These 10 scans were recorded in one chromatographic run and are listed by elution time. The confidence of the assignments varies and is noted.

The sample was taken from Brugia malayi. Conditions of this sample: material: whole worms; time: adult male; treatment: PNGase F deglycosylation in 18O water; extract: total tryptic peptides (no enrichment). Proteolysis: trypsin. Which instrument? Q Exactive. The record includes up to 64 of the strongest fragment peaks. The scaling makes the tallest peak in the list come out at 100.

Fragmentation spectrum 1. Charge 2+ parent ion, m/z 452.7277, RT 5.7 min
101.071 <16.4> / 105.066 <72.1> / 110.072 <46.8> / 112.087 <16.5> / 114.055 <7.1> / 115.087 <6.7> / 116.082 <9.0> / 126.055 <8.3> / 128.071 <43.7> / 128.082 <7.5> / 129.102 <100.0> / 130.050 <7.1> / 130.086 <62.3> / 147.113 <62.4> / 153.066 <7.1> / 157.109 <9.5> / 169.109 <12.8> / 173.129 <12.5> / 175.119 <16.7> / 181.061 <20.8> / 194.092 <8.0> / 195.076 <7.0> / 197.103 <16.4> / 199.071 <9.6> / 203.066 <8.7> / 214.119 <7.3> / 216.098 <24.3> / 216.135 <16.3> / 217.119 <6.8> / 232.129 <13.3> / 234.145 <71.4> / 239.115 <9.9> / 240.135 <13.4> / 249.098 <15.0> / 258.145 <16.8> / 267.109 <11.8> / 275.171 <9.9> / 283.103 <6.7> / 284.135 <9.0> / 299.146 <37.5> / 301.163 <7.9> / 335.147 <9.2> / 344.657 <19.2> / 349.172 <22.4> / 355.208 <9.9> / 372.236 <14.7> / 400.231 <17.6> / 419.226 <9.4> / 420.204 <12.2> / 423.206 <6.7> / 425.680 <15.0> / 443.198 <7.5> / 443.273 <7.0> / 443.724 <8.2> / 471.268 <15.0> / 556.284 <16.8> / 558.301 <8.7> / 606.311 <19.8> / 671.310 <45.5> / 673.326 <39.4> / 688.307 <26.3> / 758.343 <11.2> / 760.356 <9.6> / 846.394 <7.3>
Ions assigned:
147.113  y1
234.145  y2
349.172  y3
216.098  b3
556.284  b6
671.310  b7
758.343  b8
129.102  y1-H2O
130.086  y1-NH3
216.135  y2-H2O
217.119  y2-NH3
443.724  precursor-H2O(2+)
112.087  imm(R-NH3)
Rank 1: GGTPSRDSK
Probability: 0.45
Competing matches: other (0.55)
Observed mass: 903.441 Da

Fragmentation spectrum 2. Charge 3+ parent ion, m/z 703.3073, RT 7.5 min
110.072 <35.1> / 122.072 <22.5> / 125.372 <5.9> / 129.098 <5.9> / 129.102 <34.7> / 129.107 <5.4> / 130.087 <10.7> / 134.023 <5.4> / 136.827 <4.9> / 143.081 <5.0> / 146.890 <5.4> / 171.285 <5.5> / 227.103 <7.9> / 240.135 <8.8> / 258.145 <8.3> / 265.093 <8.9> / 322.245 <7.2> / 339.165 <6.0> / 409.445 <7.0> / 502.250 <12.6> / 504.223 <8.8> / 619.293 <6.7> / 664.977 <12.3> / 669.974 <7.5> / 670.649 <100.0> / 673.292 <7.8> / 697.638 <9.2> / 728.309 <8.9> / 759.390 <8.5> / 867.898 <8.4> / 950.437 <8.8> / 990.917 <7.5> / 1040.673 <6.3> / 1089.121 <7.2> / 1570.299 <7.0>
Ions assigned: -
Rank 1: no confident match
Observed mass: 2106.900 Da

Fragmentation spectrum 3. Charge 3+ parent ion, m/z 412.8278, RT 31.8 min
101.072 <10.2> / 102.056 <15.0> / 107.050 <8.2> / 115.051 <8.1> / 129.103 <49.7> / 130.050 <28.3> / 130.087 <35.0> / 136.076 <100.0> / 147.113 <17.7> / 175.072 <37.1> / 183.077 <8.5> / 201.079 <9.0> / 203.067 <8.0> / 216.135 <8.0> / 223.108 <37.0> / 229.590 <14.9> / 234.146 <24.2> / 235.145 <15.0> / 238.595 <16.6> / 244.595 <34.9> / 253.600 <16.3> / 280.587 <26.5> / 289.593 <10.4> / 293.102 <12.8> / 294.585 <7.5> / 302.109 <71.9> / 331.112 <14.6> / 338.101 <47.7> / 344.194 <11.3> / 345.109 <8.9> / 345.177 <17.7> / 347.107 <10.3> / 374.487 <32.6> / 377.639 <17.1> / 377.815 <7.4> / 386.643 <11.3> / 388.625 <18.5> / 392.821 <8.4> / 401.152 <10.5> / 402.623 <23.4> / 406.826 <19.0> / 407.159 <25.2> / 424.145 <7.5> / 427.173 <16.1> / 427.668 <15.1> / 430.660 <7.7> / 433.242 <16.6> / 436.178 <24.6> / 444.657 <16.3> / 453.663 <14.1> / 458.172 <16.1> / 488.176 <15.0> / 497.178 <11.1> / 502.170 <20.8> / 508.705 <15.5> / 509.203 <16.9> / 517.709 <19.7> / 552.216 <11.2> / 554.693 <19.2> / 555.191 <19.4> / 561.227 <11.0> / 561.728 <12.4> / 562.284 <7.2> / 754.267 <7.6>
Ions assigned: -
Rank 1: no reliable match
Observed mass: 1235.462 Da

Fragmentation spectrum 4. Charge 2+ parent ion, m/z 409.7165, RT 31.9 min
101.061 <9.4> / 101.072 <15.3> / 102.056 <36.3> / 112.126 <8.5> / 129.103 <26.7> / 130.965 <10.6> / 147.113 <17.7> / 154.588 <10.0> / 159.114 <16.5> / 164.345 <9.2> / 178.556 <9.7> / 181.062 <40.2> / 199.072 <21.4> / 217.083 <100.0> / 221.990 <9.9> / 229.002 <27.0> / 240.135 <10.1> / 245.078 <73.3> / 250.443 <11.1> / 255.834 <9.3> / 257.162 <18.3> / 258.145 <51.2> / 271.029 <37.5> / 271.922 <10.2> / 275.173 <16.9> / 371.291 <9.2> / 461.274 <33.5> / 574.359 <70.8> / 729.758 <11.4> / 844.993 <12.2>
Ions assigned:
147.113  y1
275.173  y2
461.274  y4
574.359  y5
245.078  b2
129.103  y1-H2O
257.162  y2-H2O
258.145  y2-NH3
217.083  a2
101.072  imm(Q)
102.056  imm(E)
Rank 1: DELSVQK
Probability: 0.75
Competing matches: other (0.25)
Observed mass: 817.418 Da

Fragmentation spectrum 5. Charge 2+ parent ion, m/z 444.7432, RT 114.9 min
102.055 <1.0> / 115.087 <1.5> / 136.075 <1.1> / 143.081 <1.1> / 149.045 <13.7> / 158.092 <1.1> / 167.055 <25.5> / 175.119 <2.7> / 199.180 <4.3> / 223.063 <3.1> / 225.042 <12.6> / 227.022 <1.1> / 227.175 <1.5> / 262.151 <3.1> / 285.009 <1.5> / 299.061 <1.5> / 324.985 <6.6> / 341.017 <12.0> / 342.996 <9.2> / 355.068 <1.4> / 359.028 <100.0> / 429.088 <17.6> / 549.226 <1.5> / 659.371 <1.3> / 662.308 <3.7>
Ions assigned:
175.119  y1
659.371  y5
158.092  y1-NH3
102.055  imm(E)
Rank 1: TQEELLR
Probability: 0.50
Competing matches: other (0.50)
Observed mass: 887.472 Da

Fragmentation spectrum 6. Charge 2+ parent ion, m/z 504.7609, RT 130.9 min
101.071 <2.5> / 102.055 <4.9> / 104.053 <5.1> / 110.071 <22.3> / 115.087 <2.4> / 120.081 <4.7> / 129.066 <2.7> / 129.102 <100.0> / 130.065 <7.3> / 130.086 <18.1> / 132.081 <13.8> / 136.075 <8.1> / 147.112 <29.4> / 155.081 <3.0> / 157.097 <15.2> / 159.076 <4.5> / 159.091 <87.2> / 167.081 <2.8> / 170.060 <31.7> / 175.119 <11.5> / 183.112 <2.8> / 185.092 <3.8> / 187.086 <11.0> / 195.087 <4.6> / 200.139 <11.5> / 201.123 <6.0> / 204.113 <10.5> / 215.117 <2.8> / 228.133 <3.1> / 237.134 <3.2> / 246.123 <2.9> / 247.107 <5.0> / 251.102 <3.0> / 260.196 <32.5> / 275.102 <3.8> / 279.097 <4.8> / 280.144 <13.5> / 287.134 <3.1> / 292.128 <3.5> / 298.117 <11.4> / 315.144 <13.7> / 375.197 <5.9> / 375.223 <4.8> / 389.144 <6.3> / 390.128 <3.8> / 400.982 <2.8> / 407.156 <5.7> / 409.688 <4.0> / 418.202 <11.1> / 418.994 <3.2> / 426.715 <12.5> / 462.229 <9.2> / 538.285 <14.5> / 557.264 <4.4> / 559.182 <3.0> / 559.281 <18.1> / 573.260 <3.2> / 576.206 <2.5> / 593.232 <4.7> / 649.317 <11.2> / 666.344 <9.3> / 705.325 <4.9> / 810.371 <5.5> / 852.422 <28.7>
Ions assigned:
147.112  y1
260.196  y2
375.223  y3
538.285  y4
666.344  y5
852.422  y6
426.715  y6(2+)
157.097  b2
130.086  y1-NH3
649.317  y5-NH3
418.202  y6-NH3(2+)
129.102  a2
251.102  internal-YD-CO
279.097  internal-YD
292.128  internal-QY
315.144  internal-WQ
407.156  internal-QYD
593.232  internal-WQYD
101.071  imm(Q)
136.075  imm(Y)
159.091  imm(W)
Rank 1: GVWQYDIK
Probability: 0.95
Competing matches: n/a
Observed mass: 1007.507 Da

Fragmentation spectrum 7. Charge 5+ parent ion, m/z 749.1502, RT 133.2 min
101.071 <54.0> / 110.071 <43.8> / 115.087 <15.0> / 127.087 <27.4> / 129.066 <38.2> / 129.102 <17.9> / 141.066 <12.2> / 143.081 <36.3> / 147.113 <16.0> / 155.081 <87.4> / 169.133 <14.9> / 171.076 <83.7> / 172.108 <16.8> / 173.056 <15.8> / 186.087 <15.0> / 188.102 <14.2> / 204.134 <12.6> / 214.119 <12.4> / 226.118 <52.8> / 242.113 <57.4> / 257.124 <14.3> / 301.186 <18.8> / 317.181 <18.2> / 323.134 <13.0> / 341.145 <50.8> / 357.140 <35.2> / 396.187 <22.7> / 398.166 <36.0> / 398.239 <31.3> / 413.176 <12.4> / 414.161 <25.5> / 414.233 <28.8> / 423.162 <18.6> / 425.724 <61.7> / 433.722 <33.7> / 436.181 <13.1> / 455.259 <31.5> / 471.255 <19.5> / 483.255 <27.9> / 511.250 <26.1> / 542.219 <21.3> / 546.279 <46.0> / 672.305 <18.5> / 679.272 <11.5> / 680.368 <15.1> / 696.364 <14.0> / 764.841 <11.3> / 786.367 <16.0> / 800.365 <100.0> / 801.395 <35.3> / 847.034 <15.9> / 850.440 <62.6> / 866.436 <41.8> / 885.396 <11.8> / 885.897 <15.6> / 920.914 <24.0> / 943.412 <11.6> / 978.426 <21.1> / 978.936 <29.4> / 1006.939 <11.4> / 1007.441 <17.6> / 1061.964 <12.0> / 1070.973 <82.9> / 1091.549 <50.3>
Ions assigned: -
Rank 1: no reliable match
Observed mass: 3740.715 Da

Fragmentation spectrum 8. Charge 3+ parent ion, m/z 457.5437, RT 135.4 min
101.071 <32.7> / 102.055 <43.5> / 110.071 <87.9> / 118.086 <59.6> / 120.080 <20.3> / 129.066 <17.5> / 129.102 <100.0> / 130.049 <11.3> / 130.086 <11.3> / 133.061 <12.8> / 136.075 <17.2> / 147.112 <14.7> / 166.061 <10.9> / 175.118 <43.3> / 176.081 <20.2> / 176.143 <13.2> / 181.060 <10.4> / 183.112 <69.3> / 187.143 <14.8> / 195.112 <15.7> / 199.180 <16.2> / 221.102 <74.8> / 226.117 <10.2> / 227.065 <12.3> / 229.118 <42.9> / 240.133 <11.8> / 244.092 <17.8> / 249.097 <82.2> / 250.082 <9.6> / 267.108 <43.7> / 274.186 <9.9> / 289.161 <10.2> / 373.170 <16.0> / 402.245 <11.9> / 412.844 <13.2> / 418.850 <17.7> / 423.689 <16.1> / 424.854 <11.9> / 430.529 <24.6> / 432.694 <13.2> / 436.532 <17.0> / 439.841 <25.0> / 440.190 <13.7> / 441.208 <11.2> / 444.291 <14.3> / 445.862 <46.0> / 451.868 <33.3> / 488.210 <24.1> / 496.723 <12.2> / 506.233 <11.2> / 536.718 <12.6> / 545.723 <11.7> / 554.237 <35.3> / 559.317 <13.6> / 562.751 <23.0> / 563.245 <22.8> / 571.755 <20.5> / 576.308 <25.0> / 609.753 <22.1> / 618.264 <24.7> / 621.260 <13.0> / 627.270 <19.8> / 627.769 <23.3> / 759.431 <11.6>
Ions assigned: -
Rank 1: unassigned
Observed mass: 1369.609 Da

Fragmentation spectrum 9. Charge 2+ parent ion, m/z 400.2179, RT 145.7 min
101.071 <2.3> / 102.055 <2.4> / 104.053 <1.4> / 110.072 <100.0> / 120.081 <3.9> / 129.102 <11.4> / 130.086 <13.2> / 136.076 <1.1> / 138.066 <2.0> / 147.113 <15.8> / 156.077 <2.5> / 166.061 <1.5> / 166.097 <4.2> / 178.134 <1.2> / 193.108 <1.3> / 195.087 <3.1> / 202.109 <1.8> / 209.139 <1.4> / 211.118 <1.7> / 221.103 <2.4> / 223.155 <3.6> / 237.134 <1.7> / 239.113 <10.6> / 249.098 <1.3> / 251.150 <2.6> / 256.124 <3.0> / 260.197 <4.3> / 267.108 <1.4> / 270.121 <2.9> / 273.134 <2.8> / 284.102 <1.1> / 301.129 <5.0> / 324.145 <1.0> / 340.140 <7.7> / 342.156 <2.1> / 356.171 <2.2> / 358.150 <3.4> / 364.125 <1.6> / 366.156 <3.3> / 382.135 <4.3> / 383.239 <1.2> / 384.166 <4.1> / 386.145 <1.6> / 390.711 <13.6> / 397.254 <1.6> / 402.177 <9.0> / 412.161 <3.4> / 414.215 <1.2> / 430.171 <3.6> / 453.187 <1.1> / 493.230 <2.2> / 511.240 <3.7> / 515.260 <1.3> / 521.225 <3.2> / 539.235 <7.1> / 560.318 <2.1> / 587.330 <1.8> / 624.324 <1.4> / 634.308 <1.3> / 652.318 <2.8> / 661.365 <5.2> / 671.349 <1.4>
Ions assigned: -
Rank 1: no confident match
Observed mass: 798.421 Da

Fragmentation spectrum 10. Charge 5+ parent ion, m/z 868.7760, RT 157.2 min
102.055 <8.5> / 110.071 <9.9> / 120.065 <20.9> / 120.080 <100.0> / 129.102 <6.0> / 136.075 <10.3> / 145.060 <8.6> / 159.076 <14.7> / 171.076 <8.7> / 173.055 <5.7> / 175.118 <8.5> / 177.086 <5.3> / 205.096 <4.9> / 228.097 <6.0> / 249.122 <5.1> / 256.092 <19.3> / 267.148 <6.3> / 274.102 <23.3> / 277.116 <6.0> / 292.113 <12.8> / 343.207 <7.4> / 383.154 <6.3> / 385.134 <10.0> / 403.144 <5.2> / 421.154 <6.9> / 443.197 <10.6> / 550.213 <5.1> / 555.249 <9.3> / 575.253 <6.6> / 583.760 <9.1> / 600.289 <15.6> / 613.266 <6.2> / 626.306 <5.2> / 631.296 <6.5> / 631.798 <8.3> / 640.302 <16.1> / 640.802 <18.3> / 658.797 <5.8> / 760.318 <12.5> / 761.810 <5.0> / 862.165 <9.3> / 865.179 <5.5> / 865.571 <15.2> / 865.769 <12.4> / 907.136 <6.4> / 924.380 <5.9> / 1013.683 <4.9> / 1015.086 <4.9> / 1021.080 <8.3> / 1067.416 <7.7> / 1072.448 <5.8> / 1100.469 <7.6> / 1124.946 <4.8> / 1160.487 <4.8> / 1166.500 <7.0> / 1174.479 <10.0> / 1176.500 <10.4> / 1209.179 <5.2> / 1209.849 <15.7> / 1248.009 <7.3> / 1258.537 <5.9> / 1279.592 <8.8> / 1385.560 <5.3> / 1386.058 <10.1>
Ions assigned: -
Rank 1: no confident match
Observed mass: 4338.844 Da